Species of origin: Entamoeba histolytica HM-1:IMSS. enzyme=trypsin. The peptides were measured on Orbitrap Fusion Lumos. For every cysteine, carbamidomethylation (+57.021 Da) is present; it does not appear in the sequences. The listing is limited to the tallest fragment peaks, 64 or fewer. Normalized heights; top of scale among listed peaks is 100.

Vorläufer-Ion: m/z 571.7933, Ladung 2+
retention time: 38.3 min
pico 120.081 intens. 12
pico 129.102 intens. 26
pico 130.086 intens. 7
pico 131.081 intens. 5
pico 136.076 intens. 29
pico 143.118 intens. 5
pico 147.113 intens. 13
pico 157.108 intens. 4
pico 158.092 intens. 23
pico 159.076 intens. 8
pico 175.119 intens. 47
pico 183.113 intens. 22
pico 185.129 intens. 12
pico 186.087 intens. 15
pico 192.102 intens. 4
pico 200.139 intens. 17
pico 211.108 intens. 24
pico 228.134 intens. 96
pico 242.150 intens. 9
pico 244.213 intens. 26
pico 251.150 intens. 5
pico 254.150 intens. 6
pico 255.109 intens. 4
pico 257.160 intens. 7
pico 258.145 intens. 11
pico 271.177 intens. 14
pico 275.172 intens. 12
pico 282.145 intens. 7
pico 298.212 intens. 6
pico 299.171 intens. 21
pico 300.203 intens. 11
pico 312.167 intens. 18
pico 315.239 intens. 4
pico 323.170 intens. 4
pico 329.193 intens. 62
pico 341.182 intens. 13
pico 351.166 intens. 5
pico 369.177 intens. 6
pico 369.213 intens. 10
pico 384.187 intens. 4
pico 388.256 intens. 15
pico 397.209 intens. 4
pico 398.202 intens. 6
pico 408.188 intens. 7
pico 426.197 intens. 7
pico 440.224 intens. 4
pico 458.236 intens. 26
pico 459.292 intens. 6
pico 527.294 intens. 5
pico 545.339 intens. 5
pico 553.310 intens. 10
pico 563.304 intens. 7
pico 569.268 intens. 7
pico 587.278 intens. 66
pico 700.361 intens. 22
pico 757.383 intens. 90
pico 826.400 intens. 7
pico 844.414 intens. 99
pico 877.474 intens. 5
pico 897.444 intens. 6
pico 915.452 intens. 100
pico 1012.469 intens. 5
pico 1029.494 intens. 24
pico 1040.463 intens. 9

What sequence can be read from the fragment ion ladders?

The precursor at m/z 571.7933 with charge 2+ has a neutral mass of 1141.572 Da.

y series, C-terminal residue first, counted from water plus a proton (19.018):
y1 175.119: +156.101 = R
y3 329.193: +154.074 = a gap, perhaps G + P
y4 458.236: +129.043 = E
y5 587.278: +129.042 = E
y6 700.361: +113.083 = L/I
y7 757.383: +57.022 = G
y8 844.414: +87.031 = S
y9 915.452: +71.038 = A
y10 1029.494: +114.042 = N
Whole peptide (MH+) minus the last y ion: 113.09 = L/I

Reading the b ions from the N-terminus, with a proton (1.007) as the start:
b2 228.134: +227.127 = a gap, perhaps A + R, or L/I + N, or Q + V
b3 299.171: +71.037 = A

From these steps alone: LNASGLEE<gap 154.074>R. Read L as L or I.

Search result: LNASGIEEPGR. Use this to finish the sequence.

154.074 Da is PG, whose residues add up to 154.074.
The whole peptide comes to 1141.573 Da, against 1141.572 measured.

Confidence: very strong
Fragment matches: 131.081 -> internal-AS-CO | 157.108 -> y1-H2O | 158.092 -> y1-NH3 | 159.076 -> internal-AS | 175.119 -> y1 | 186.087 -> internal-NA | 200.139 -> a2 | 211.108 -> b2-NH3 | 228.134 -> b2 | 258.145 -> internal-SGI | 271.177 -> a3 | 282.145 -> b3-NH3 | 299.171 -> b3 | 312.167 -> y3-NH3 | 329.193 -> y3 | 369.177 -> b4-NH3 | 426.197 -> b5-NH3 | 440.224 -> y4-H2O | 458.236 -> y4 | 569.268 -> y5-H2O | 587.278 -> y5 | 700.361 -> y6 | 757.383 -> y7 | 826.400 -> y8-H2O | 844.414 -> y8 | 897.444 -> y9-H2O | 915.452 -> y9 | 1012.469 -> y10-NH3 | 1029.494 -> y10